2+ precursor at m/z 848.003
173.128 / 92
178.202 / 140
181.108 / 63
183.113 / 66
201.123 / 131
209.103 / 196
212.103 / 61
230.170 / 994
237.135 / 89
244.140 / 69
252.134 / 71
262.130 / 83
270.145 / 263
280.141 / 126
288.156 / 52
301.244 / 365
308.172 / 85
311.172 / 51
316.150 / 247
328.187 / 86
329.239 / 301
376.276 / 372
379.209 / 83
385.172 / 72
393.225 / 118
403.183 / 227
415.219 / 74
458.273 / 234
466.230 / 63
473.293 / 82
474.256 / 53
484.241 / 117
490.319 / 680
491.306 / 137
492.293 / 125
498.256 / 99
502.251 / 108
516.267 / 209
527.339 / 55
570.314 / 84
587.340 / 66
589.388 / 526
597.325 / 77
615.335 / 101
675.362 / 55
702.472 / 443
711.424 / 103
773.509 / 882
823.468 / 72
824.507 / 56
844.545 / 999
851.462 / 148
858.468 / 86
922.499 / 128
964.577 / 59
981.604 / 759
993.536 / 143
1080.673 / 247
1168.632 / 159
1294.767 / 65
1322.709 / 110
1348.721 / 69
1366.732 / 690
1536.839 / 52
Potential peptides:
1. LSSLDVVHAALVNK(tmt): confident
Modified residues: a TMT 6/10/11-plex tag on K14; Cleavages seen: 12 of 13; From protein: Glycine N-acyltransferase (Glyat, Q91XE0); Location: 170-183; Protein's organism: Mus musculus; Stretches of unproven order: L1-S2
What each peak is:
ion	m/z
a2	173.128
int. HA-CO	181.108
b2-H2O	183.113
b2	201.123
int. HA	209.103
cleaved tag	230.170
int. VH	237.135
b3-H2O	270.145
int. HAA	280.141
b3	288.156
int. VHA	308.172
int. SLD	316.150
int. LDV	328.187
y1	376.276
int. VHAA	379.209
int. HAAL	393.225
int. SSLD	403.183
int. SLDV	415.219
y2-NH3	473.293
y2	490.319
y7^2	491.306
b5-H2O	498.256
b5	516.267
a6	587.340
y3	589.388
b6-H2O	597.325
b6	615.335
y4	702.472
y5	773.509
a8	823.468
y6	844.545
b8	851.462
b9	922.499
y7-NH3	964.577
y7	981.604
b10	993.536
y8	1080.673
y10	1294.767

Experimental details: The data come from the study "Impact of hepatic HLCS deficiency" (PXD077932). Sample origin: Mus musculus. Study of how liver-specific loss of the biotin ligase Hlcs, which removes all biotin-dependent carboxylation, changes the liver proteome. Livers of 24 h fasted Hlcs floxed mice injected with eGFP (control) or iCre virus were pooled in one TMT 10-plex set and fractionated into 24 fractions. Sample conditions: run type: fraction series; material: liver; genotype: Hlcs floxed; time: 24 h fasted; tmt mix: eGFP-injected control and iCre-injected Hlcs liver knockout; fraction: 6. Proteins were cut into peptides with trypsin. The fragmentation method was HCD, and the measurements were made on Orbitrap Fusion Lumos.